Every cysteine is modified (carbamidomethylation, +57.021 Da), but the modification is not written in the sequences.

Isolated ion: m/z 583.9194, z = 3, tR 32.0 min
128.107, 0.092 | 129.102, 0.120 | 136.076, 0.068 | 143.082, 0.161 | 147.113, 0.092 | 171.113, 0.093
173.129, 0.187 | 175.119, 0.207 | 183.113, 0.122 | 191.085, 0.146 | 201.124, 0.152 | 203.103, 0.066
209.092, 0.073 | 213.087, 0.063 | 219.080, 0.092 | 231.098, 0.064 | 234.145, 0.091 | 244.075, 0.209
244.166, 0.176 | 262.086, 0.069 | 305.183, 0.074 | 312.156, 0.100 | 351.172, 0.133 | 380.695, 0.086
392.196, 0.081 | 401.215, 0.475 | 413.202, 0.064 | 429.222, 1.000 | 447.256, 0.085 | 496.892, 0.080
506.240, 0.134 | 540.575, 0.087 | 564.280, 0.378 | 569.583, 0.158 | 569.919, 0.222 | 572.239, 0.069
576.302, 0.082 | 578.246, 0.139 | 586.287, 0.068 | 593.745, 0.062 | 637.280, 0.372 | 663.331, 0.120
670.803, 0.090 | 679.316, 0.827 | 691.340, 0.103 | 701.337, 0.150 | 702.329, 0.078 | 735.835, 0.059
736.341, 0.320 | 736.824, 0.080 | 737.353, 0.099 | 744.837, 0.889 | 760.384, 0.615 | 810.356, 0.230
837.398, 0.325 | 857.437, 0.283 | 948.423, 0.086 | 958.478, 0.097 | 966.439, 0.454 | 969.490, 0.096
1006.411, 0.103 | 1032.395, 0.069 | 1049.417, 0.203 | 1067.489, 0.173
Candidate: [+43.0058]-SMMGEREGQHYPER - 0.99
PTMs: carbamylation on the N-terminus
Share of listed intensity explained: 38%
Backbone bonds with an ion: 8 of 13
Protein: Scaffold attachment factor B1 (SAFB, Q15424)
Protein positions: 770-783
Organism: Homo sapiens
Explained peaks: {"y1": 175.119, "y3": 401.215, "y4": 564.280, "y5": 701.337, "y5(2+)": 351.172, "y9(2+)": 586.287, "y11(2+)": 679.316, "y12(2+)": 744.837, "y12(3+)": 496.892, "y13(2+)": 810.356, "y13(3+)": 540.575, "b2": 262.086, "b9": 1049.417, "b10(2+)": 593.745, "y11-NH3(2+)": 670.803, "y12-H2O(2+)": 735.835, "b2-H2O": 244.075, "b9-NH3": 1032.395, "precursor-NH3(3+)": 578.246, "immonium Y": 136.076}

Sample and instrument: The analysed material came from Homo sapiens. Recorded for this sample: strain: U2OS; treatment: hydroxyurea; time: 2 h; extract: His10-SUMO-2 conjugate purification (denaturing). Protease used: trypsin. Dissociation method: HCD.